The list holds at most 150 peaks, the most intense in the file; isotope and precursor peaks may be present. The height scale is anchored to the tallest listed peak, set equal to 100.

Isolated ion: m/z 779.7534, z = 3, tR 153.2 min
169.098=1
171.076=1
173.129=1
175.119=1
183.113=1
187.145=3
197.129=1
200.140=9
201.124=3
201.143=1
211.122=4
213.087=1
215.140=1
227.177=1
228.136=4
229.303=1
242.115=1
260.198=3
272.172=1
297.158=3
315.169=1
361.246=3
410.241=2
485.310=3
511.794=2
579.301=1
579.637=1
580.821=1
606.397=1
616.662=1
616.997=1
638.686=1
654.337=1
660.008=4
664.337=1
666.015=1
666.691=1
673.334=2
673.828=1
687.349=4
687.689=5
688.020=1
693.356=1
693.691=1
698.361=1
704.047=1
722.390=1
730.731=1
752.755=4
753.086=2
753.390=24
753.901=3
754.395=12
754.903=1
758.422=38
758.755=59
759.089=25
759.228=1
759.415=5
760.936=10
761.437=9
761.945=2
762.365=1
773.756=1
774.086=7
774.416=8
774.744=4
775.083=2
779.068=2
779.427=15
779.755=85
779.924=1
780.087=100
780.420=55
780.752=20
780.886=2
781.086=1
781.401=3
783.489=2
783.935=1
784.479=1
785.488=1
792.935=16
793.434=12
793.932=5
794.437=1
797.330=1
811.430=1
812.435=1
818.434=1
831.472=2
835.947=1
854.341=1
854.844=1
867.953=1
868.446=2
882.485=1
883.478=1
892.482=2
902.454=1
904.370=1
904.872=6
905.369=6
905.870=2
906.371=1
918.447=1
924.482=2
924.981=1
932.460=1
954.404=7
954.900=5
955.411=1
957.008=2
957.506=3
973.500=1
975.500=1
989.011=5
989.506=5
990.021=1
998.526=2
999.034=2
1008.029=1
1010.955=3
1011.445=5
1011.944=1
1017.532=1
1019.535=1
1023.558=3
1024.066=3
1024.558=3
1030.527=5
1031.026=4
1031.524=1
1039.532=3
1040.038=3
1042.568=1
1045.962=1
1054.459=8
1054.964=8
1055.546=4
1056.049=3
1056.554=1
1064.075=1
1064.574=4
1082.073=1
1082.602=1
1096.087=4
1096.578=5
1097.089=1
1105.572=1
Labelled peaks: b2-17 = 211.122, y2 = 260.198, y3 = 361.246, b9^2+ = 511.794, y18^3+ = 704.047, b7 = 753.390, b13^2+ = 753.901, b7 isotope = 754.395, precursor-64^3+ = 758.422, precursor-64^3+ isotope = 758.755, precursor-64^3+ 2nd isotope = 759.089, y13-64^2+ = 760.936, y13-64^2+ isotope = 761.437, y13-64^2+ 2nd isotope = 761.945, precursor-18^3+ = 773.756, precursor-17^3+ = 774.086, precursor-17^3+ isotope = 774.416, precursor-17^3+ 2nd isotope = 774.744, precursor-17^3+ 3rd isotope = 775.083, precursor^3+ = 779.755, precursor^3+ isotope = 780.087, precursor^3+ 2nd isotope = 780.420, precursor^3+ 3rd isotope = 780.752, y13-18^2+ = 783.935, y13^2+ = 792.935, y13^2+ isotope = 793.434, y13^2+ 2nd isotope = 793.932, y13^2+ 3rd isotope = 794.437, y7 = 831.472, b15^2+ = 867.953, b16^2+ = 924.482, b16^2+ isotope = 924.981, b17^2+ = 989.011, b17^2+ isotope = 989.506, y17-17^2+ = 998.526, y17-17^2+ isotope = 999.034, y18-64^2+ = 1023.558, y18-64^2+ isotope = 1024.066, b18-18^2+ = 1030.527, b18-18^2+ isotope = 1031.026, b18-18^2+ 2nd isotope = 1031.524, b18^2+ = 1039.532, b18^2+ isotope = 1040.038, y18^2+ = 1055.546, y18^2+ isotope = 1056.049, y18^2+ 2nd isotope = 1056.554, b19^2+ = 1096.087
Proposed peptide: ARPALEDLRHSLM[Oxidation]PMLETLK (90%)
Mass error: +1.7 ppm
Source protein: Apolipoprotein A-I (Apoa1, Q00623)
Location: 228-247
Organism: Mus musculus
Neutral mass: 2336.238 Da

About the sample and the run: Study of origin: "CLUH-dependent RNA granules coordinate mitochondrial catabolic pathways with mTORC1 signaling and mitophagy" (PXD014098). The biological source of the sample is Mus musculus. Recorded for this sample: material: primary hepatocytes; genotype: liver-specific Cluh knockout. Proteolysis: trypsin. MS instrument: Q Exactive | fragmentation: HCD.